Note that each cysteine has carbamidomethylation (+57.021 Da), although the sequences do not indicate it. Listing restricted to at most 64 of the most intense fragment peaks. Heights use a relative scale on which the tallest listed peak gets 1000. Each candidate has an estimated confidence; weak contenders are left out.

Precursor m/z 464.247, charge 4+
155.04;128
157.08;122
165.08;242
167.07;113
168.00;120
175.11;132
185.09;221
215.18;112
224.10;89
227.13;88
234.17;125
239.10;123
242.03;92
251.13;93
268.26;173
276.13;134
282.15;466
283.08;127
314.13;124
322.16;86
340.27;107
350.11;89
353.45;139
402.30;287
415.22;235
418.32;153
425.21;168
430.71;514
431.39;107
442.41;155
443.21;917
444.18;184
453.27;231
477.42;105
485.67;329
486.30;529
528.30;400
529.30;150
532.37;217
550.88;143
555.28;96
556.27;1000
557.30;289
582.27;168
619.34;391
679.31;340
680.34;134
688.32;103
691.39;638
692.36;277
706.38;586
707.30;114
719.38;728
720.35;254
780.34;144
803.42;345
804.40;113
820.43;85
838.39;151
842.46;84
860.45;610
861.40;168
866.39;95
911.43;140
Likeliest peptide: R(+10)FELYFQGPSSNK(+8)PR(+10)
How sure: very strong, 99%
Not ruled out: none in contention
PTMs: a heavy SILAC label on R1, a heavy SILAC label on K13 and a heavy SILAC label on R15 | Molecular formula: C65[13C]18H124N14[15N]10O23 | Bonds covered: 13 of 14 | Measured neutral mass: 1852.959 Da | Order taken from the database: R1-F2
Annotated peaks: 167.07 (y(1)-H2O), 185.09 (y(1)), 282.15 (y(2)), 314.13 (b(2)), 402.30 (y(7)++), 415.22 (a(3)), 418.32 (y(3)), 425.21 (b(3)-H2O), 430.71 (y(8)++), 443.21 (b(3)), 444.18 (b(3) M+1), 528.30 (a(4)), 532.37 (y(4)), 556.27 (b(4)), 557.30 (b(4) M+1), 619.34 (y(5)), 688.32 (y(6)-H2O), 691.39 (a(5)), 706.38 (y(6)), 707.30 (y(6) M+1), 719.38 (b(5)), 720.35 (b(5) M+1), 803.42 (y(7)), 804.40 (y(7) M+1), 838.39 (a(6)), 860.45 (y(8)), 861.40 (y(8) M+1), 866.39 (b(6))

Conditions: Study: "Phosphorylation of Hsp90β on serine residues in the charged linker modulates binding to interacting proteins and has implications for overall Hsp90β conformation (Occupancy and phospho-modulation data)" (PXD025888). Sampled organism(s): Homo sapiens. Spectrometer: Orbitrap Fusion. Low-resolution MS/MS; allow 0.5 m/z on fragment masses.